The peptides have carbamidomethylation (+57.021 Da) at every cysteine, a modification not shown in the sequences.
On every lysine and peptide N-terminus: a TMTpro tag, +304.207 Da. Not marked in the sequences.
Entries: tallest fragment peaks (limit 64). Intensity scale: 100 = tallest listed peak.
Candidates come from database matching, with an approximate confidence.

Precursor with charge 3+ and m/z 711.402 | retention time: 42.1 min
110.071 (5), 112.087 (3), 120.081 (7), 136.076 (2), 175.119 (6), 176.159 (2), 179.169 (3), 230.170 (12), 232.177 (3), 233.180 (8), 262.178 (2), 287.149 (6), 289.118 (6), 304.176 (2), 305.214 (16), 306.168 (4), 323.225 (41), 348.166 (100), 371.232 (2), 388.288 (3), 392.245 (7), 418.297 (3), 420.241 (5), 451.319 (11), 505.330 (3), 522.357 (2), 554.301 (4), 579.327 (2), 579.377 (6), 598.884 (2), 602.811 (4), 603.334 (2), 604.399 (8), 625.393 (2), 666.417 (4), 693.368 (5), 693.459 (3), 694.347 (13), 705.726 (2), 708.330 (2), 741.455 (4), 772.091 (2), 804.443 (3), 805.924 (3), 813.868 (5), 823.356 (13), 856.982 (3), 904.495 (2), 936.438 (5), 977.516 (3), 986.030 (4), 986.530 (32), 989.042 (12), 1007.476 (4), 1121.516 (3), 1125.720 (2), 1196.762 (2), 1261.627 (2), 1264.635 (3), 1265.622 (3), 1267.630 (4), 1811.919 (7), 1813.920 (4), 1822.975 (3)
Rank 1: DCQDIANKGAK, 0.99
Modifications: only the fixed ones
Chemical formula: C72[13C]21H157N19[15N]6O28S
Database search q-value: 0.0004
From protein: Fibrinogen gamma chain (FGG, P02679)
Location: 178-188
Organism: Homo sapiens
Precursor neutral mass: 2131.184 Da
Ion assignments: cleaved tag at 305.214; b4 at 823.356; y1 at 451.319; a1 at 392.245; y3 at 579.377; b1 at 420.241; b5 at 936.438; b6 at 1007.476; b9^2 at 805.924; b7 at 1121.516; y2-NH3 at 505.330; y10^2 at 856.982; y6^2 at 598.884; y5 at 1125.720; parent-NH3^3 at 705.726; y6 at 1196.762; b3 at 708.330; y2 at 522.357

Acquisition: Source organism: Homo sapiens. Proteolysis: trypsin. The peptide ions were fragmented by HCD; the mass spectrometer was Orbitrap Exploris 480.